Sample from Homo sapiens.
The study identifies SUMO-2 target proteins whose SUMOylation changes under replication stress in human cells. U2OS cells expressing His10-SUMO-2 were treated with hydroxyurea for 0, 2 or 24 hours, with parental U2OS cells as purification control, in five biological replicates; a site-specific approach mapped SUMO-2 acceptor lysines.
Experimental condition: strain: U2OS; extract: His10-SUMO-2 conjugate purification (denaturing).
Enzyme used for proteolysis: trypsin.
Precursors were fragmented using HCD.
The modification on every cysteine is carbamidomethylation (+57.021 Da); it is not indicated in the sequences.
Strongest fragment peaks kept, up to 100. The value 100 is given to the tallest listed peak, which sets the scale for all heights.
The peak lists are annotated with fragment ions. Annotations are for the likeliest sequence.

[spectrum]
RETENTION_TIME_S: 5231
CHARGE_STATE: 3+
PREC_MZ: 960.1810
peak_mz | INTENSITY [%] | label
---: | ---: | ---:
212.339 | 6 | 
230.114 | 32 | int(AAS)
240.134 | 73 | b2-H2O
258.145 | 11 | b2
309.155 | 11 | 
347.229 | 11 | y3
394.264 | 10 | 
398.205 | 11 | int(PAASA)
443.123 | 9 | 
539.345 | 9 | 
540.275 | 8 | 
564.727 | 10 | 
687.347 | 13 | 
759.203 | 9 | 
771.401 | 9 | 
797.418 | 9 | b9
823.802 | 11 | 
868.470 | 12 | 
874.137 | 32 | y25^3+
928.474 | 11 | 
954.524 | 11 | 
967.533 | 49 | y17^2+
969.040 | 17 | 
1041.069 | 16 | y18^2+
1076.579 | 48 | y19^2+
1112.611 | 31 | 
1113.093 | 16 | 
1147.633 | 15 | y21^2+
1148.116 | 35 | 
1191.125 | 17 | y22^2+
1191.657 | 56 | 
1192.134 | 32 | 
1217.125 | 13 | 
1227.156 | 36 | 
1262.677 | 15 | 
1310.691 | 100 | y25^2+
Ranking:
* KEPAASAAAFPSQRTSWGFLQSLVSIK selected as M+1 [90%]
Source protein: Zinc finger protein 281 (ZNF281, Q9Y2X9); Taxon: Homo sapiens; Residues whose order the peaks leave open: K1-E2, P3-A5, P11-V24, S25-K27